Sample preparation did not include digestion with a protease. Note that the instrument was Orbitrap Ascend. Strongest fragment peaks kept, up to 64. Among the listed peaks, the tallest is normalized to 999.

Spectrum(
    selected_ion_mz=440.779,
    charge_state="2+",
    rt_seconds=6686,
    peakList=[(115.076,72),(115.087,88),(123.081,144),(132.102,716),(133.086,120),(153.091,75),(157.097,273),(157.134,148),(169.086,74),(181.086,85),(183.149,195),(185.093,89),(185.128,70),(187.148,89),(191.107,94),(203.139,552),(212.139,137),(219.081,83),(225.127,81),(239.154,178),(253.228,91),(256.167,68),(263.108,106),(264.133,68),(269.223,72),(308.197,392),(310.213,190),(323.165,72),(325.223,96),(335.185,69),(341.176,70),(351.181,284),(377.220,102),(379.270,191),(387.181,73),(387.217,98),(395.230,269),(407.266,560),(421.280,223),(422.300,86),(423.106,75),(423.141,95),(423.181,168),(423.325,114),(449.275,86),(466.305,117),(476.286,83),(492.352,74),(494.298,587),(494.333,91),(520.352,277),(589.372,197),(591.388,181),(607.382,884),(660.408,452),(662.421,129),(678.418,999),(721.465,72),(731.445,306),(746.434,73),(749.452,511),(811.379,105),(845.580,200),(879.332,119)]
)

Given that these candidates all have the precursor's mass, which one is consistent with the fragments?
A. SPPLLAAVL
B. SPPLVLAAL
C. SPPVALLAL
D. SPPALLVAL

Option B: SPPLVLAAL. A count of matched b and y ions gives 4 for A, 8 for B, 5 for C and 5 for D.

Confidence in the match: very strong
Fragment annotation: y1 132.102, y2 203.139, b2 185.093, b4 395.230, b5 494.298, b6 607.382, b7 678.418, b8 749.452, y2-H2O 185.128, y3-H2O 256.167, b3-H2O 264.133, b4-H2O 377.220, b5-H2O 476.286, b6-H2O 589.372, b7-H2O 660.408, b8-H2O 731.445, a2 157.097, a5 466.305, a8 721.465, int(PPL) 308.197, int(PLV) 310.213, int(PPLV) 407.266, int(PLVLA) 494.333, int(PPLVL) 520.352, int(PPLVLA) 591.388